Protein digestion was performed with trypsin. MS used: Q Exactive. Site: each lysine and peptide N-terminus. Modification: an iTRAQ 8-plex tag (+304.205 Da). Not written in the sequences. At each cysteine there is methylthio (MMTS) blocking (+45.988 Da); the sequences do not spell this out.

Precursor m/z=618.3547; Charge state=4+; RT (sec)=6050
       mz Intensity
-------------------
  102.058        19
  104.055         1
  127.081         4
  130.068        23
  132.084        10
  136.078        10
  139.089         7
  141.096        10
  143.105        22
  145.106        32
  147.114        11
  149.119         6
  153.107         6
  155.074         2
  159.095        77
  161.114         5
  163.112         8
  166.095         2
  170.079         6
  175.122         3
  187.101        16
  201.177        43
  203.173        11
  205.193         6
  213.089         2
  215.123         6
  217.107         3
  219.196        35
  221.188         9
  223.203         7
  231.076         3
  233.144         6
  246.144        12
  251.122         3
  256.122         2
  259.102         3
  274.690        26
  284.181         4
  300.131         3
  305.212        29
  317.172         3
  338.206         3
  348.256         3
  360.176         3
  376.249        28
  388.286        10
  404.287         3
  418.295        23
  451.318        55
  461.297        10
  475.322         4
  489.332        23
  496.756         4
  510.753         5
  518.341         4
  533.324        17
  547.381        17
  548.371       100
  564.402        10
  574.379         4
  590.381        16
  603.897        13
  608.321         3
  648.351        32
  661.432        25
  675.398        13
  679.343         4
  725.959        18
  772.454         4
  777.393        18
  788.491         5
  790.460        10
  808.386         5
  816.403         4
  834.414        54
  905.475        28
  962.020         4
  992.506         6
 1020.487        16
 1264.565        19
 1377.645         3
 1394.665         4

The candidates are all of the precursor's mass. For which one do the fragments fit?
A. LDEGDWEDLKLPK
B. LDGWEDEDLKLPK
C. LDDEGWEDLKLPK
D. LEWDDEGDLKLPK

C. Matched b and y ion counts: 14 for A, 13 for B, 16 for C and 10 for D.

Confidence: 0.99
Ions assigned: 274.69 y2^2+, 305.21 tag ion, 418.30 b1, 451.32 y1, 533.32 b2, 547.38 y4^2+, 548.37 y2, 648.35 b3, 661.43 y6^2+, 725.96 y7^2+, 777.39 b4, 790.46 int EDLK, 816.40 b5-18, 834.41 b5, 905.48 b10^2+, 962.02 b11^2+, 1020.49 b6, 1264.57 b8, 1377.65 b9